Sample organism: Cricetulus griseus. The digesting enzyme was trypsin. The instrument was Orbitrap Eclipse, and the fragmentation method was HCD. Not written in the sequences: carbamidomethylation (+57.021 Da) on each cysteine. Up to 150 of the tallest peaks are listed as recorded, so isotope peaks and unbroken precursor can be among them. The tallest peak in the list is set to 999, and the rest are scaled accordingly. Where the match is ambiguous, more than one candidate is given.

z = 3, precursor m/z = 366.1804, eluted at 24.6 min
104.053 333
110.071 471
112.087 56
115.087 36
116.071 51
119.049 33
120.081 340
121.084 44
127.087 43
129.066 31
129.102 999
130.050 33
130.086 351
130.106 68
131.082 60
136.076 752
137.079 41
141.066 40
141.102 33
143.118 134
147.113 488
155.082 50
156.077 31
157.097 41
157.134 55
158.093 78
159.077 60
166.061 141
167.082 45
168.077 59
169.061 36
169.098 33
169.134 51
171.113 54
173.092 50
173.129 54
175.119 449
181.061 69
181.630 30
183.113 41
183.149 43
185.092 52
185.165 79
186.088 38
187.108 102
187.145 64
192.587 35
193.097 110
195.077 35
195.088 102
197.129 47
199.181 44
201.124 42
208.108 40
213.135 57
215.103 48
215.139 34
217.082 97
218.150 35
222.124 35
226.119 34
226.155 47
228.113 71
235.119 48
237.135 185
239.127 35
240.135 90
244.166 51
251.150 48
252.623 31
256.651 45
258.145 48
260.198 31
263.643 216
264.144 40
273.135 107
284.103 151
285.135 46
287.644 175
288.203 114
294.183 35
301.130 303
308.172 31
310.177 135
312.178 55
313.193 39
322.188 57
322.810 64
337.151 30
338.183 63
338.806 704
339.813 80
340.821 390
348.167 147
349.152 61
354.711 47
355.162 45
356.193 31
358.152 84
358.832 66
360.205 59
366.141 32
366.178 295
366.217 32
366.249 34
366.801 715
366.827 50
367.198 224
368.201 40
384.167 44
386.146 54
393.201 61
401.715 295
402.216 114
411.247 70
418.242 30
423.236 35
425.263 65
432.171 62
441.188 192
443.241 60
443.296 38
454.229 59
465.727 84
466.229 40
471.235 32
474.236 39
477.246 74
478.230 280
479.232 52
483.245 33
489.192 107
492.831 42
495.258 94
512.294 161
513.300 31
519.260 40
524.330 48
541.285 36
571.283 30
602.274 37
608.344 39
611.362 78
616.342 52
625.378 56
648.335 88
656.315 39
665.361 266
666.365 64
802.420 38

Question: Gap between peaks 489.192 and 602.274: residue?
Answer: The step is 113.082; leucine or isoleucine (L/I) has residue mass 113.084 and matches it.

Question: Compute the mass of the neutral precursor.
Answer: The m/z less the proton mass (1.00728), all multiplied by 3, is 1095.519 Da.

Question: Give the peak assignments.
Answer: 147.113: y1+ | 310.177: y2+ | 495.258: y4+ | 608.344: y5+ | 665.361: y6+ | 802.420: y7+ | 401.715: y7++ | 483.245: y8++ | 432.171: b3+ | 489.192: b4+ | 602.274: b5+ | 129.102: y1-H2O+ | 130.086: y1-NH3+ | 477.246: y4-H2O+ | 478.230: y4-NH3+ | 648.335: y6-NH3+ | 393.201: y7-NH3++ | 366.178: precursor+++ | 308.172: internal-HGI | 349.152: internal-QGY | 356.193: internal-GIQG | 358.152: internal-YHG | 471.235: internal-YHGI | 104.053: imm(M) | 110.071: imm(H) | 136.076: imm(Y) | 130.106: y1-H2O+ isotope | 137.079: imm(Y) isotope | 402.216: y7++ isotope | 479.232: y4-NH3+ isotope | 666.365: y6+ isotope

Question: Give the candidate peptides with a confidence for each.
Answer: {"MYHGIQGYK": "confident"}

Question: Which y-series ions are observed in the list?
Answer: y1, y2, y4, y5, y6, y7 and y8.

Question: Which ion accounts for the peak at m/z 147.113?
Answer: m/z 147.113 is identified as y1+, representing the last residue (K), charge 1+.

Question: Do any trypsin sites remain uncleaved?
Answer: None were missed.

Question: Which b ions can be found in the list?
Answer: b3, b4 and b5.